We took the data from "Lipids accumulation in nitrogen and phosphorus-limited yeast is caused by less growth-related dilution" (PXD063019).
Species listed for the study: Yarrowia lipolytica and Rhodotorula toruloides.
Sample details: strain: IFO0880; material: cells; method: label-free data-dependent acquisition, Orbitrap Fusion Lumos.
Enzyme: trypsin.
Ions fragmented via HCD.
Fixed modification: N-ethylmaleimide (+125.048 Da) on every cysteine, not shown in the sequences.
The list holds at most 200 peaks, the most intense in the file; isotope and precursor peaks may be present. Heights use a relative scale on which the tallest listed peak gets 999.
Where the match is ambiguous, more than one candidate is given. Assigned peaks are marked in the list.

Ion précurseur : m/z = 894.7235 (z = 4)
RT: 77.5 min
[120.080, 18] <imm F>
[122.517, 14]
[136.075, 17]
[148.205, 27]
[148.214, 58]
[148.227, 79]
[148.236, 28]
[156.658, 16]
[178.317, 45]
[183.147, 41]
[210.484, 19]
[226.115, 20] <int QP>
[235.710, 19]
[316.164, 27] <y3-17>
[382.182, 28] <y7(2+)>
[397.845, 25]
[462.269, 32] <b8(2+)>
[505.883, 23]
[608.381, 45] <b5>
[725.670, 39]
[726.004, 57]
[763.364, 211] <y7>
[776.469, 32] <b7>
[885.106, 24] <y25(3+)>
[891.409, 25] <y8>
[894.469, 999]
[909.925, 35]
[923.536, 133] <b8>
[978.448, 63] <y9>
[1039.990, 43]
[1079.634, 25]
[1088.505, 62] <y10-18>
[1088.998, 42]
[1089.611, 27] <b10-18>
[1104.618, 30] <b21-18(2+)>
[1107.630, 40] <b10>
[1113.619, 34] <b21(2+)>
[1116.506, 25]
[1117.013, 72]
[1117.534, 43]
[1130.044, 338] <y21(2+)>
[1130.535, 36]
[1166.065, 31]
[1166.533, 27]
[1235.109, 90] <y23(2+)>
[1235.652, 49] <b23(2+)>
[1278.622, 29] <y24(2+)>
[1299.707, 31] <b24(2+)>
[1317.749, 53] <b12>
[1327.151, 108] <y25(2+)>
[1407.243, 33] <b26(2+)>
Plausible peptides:
* IRPLQPAFPSPLPSSPRPSLSPFQSQPAFDSAR (high, 90%)
Modified residues: none; Molecular formula: C163H251N45O46; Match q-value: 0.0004; Order taken from the database: I1-Q5, P6-A7, P11-L12, P13-S21, P22-F23, P27-R33